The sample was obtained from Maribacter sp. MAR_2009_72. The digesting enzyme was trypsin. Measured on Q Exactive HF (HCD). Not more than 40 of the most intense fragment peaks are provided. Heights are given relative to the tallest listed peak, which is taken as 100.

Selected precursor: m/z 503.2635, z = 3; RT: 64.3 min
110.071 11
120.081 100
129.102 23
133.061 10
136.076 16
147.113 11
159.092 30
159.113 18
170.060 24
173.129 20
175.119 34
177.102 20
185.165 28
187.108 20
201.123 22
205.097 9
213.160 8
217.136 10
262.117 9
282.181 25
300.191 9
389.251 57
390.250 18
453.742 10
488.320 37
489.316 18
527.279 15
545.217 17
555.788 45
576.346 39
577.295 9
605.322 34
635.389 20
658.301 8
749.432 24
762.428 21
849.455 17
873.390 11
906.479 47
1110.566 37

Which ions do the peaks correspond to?
175.119	y1
389.251	y3
488.320	y4
635.389	y5
749.432	y6
545.217	b5
658.301	b6
873.390	b8
120.081	immonium F
159.092	immonium W

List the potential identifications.
WPGGM[+15.9949]LTNFVTIR
Assignment confidence: 0.98
Other candidates: none close
Probable co-eluting peptide: VSLVGFGSWSVSKR, 3+, precursor 503.61. Ions: b2 187.108, b3 300.191, y4 489.316, y5 576.346, y6 762.428, y7 849.455, y8 906.479, y10 1110.566